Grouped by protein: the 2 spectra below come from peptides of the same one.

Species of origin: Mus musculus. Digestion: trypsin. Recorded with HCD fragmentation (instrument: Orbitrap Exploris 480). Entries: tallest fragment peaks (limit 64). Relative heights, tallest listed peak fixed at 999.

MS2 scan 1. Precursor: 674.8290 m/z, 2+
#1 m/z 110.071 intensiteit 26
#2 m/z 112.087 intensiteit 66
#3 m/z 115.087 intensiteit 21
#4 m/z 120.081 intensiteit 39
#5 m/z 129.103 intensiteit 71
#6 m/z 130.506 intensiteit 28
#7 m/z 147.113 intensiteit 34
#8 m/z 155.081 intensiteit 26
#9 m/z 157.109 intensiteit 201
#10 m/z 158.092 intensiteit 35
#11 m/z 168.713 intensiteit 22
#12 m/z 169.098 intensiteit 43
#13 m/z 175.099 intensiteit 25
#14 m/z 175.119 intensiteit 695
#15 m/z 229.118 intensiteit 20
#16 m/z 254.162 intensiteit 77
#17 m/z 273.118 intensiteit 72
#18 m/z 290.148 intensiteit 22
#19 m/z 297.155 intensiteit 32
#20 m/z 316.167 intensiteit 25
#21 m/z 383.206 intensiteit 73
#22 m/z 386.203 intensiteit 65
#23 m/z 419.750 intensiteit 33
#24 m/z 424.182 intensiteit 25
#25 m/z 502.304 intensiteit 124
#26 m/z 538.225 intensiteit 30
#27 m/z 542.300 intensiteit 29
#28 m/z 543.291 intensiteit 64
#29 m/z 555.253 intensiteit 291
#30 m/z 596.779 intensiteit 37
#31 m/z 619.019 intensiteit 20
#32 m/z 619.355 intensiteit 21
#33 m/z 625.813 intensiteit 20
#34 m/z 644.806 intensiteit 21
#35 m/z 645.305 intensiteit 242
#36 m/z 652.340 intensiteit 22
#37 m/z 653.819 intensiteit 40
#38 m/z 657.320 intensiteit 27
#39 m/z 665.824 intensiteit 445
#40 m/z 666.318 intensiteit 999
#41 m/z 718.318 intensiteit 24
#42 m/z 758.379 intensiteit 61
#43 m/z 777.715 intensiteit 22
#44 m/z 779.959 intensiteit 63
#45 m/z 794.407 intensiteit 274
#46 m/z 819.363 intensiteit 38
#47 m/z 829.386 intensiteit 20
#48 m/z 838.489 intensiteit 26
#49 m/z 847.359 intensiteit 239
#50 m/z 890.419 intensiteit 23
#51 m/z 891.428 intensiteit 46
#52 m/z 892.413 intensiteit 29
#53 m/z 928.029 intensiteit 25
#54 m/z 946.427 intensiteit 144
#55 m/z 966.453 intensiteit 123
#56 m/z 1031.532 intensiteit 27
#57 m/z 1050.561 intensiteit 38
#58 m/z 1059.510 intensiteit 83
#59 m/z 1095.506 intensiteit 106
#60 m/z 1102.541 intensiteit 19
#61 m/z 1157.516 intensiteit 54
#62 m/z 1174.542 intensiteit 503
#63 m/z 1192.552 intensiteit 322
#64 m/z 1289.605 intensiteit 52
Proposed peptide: RPEGDYEVLDR
Conf.: 99%
Alternative assignments: none in contention
Ion assignments: 175.119 y1, 290.148 y2, 502.304 y4, 794.407 y6, 966.453 y8, 1095.506 y9, 1192.552 y10, 596.779 y10²⁺, 254.162 b2, 383.206 b3, 555.253 b5, 718.318 b6, 847.359 b7, 424.182 b7²⁺, 946.427 b8, 1059.510 b9, 1174.542 b10, 157.109 y1-H2O, 158.092 y1-NH3, 273.118 y2-NH3, 386.203 y3-NH3, 891.428 y7-H2O, 892.413 y7-NH3, 538.225 b5-NH3, 1157.516 b10-NH3, 819.363 a7, 665.824 parent-H2O²⁺, 666.318 parent-NH3²⁺, 229.118 EV internal, 112.087 immonium R-NH3

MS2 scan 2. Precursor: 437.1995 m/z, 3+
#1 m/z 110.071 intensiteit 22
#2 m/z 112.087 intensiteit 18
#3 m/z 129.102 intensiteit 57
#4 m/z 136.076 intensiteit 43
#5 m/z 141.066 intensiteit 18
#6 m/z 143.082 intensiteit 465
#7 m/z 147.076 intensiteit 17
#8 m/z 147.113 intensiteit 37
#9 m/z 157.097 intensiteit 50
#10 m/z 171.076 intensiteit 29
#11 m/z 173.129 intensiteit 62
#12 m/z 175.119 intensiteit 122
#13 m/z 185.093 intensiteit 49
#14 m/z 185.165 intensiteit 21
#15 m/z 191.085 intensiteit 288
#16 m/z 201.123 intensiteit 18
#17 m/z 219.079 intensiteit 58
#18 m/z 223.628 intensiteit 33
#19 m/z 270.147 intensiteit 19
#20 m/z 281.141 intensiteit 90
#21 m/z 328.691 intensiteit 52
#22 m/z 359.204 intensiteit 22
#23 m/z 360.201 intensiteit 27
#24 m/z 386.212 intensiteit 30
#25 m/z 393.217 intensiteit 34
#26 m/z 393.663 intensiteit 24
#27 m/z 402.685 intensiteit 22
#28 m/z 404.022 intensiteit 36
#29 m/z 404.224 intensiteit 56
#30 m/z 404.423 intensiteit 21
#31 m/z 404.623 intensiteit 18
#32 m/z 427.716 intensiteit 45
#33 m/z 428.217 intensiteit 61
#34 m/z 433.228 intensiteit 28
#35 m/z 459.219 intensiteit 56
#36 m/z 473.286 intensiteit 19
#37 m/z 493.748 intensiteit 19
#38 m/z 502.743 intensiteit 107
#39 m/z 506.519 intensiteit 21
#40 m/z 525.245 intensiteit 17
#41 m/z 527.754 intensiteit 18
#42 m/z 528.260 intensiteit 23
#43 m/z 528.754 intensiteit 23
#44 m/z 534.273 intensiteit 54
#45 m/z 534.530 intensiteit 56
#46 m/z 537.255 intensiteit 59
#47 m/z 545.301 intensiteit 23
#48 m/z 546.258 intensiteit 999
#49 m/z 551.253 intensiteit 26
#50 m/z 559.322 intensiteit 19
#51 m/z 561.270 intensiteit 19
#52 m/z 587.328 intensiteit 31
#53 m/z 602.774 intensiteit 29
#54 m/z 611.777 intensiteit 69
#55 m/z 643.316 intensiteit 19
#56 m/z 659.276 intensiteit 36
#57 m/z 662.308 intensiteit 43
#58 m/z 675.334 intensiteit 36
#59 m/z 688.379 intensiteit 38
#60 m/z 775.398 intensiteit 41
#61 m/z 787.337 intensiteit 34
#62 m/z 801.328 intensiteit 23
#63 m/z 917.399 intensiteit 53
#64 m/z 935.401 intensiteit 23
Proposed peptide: SMSSLQDDRDR
Conf.: 99%
Alternative assignments: none in contention
Ion assignments: 175.119 y1, 223.628 y3²⁺, 561.270 y4, 281.141 y4²⁺, 402.685 y6²⁺, 459.219 y7²⁺, 502.743 y8²⁺, 546.258 y9²⁺, 611.777 y10²⁺, 219.079 b2, 659.276 y5-NH3, 787.337 y6-NH3, 537.255 y9-H2O²⁺, 602.774 y10-H2O²⁺, 191.085 a2, 173.129 SL-CO internal, 201.123 SL internal, 112.087 immonium R-NH3

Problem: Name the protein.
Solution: Golgb1 protein (Golgb1, B2RWW2).